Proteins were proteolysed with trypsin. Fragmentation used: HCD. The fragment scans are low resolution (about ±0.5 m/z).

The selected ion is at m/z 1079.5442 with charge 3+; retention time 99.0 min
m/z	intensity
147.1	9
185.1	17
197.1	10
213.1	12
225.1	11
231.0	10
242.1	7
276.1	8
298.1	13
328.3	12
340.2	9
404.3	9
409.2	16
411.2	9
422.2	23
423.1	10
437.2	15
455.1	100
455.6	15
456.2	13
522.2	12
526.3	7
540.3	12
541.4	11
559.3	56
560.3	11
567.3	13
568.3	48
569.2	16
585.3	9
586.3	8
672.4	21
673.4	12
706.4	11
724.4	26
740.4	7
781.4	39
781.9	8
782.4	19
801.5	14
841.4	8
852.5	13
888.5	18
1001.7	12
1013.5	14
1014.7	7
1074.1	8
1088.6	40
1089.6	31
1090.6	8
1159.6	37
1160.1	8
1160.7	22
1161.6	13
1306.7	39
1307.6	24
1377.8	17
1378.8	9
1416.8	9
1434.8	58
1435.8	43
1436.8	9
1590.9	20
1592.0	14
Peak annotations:
m/z 147.1: y1 +K
m/z 422.2: y3 +C[Carbamidomethyl]D
m/z 559.3: y4 +H
m/z 672.4: y5 +L
m/z 801.5: y6 +E
m/z 888.5: y7 +S
m/z 1001.7: y8 +L
m/z 1088.6: y9 +S
m/z 1159.6: y10 +A
m/z 1306.7: y11 +F
m/z 1377.8: y12 +A
m/z 1434.8: y13 +G
m/z 1074.1: y19 2+
m/z 213.1: b2 +VL
m/z 328.3: b3 +D
m/z 781.4: b14 2+
m/z 404.3: y3-H2O
m/z 1416.8: y13-H2O
m/z 560.3: y4 isotope
m/z 673.4: y5 isotope
m/z 1089.6: y9 isotope
m/z 1307.6: y11 isotope
m/z 1378.8: y12 isotope
m/z 1435.8: y13 isotope
Rank 1: VLDTFSEGLKQLDDLKGAFASLSELHC[Carbamidomethyl]DK
P(correct): 99%
PTMs: carbamidomethylation on C27; Formula: C142H226N36O48S; Theoretical neutral mass: 3235.6071 Da; Precursor mass error: +1.1 ppm; Explained intensity: 48%; Backbone bonds with an ion: 16 of 28; Precursor neutral mass: 3235.611 Da